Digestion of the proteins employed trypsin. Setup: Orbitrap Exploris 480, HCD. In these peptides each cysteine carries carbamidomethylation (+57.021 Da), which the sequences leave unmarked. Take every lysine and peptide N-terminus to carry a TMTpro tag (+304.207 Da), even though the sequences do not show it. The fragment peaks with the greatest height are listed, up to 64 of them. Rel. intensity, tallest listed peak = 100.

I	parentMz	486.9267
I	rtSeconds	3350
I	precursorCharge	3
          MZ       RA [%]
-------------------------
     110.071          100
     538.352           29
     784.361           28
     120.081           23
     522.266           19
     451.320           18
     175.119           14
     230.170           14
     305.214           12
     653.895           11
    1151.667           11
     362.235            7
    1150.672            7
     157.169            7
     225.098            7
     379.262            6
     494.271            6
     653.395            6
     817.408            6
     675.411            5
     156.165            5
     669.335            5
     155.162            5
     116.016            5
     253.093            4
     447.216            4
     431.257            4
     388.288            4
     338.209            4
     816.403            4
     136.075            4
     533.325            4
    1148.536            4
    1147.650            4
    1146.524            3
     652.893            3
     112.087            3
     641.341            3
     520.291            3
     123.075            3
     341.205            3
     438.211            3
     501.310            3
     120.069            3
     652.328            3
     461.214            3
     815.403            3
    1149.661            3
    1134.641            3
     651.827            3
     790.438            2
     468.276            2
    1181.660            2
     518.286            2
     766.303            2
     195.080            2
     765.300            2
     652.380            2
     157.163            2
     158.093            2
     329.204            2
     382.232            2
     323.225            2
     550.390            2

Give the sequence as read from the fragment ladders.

Given a precursor m/z of 486.9267 and a charge of 3+, the neutral mass equals 1457.758 Da.

y ladder, starting at 19.018 for water plus a proton, read from the C-terminus:
y1 451.320: +432.302 = K(+304.21)
y2 538.352: +87.032 = S
y3 675.411: +137.059 = H
y4 790.438: +115.027 = D
From the end of the y ladder to the whole peptide (MH+): 668.33 = unidentified residues

Take a proton (1.007) as the start and read the b series from the N-terminus:
b1 362.235: +361.228 = G with the terminal +304.21
b2 522.266: +160.031 = C(+57.02)
b3 669.335: +147.069 = F
b4 784.361: +115.026 = D
Interval from the last b ion to the full peptide (MH+ less H2O): 656.39 = unidentified residues

This spectrum was matched to GCFDHSK, which has a computed mass of 1457.758 Da.

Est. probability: 99%
Labelled peaks: 110.071 -> Imm-H, 120.081 -> Imm-F, 225.098 -> internal-HS, 253.093 -> internal-DH, 305.214 -> cleaved tag, 329.204 -> y3-H2O++, 338.209 -> y3++, 362.235 -> b1, 451.320 -> y1, 461.214 -> b5++, 494.271 -> a2, 522.266 -> b2, 538.352 -> y2, 641.341 -> a3, 669.335 -> b3, 675.411 -> y3, 784.361 -> b4, 790.438 -> y4